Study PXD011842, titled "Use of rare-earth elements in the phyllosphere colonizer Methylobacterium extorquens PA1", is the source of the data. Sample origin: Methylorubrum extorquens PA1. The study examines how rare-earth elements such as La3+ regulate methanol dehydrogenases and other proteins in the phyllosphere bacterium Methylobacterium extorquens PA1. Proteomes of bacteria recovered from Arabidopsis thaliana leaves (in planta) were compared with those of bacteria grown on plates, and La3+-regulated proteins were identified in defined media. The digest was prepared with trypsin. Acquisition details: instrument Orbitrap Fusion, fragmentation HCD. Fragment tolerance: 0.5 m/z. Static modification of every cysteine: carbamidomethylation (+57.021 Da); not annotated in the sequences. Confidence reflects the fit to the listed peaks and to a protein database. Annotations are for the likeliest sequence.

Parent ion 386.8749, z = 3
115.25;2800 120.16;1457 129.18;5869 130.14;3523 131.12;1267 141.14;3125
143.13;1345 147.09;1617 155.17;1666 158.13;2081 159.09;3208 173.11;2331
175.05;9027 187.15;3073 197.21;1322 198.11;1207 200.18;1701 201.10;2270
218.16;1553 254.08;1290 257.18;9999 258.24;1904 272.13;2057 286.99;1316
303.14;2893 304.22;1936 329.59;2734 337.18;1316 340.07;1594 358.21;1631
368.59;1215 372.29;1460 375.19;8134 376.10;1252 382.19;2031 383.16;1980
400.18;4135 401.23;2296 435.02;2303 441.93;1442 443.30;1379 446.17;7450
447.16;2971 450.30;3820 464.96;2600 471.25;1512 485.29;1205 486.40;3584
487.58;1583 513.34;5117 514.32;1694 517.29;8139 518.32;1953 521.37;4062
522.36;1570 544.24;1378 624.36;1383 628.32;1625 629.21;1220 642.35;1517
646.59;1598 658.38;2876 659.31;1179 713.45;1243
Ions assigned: 175.05 [y1 +R]; 375.19 [y3 +AE]; 446.17 [y4 +A]; 517.29 [y5 +A]; 200.18 [b2 +KA]; 400.18 [b4 +AE]; 513.34 [b5 +I]; 257.18 [b5++]; 642.35 [b6 +E]; 713.45 [b7 +A]; 254.08 [b3-NH3]; 382.19 [b4-H2O]; 624.36 [b6-H2O]; 376.10 [y3 13C]; 447.16 [y4 13C]; 514.32 [b5 13C]; 518.32 [y5 13C]
ID: KAAEIEAAAER - near certain, 99%
Mods: none; Molecular formula: C48H83N15O18; Precursor error: -1.0 ppm; Explained intensity: 41%; Cleavages seen: 7 of 10; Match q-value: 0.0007; Observed mass: 1157.603 Da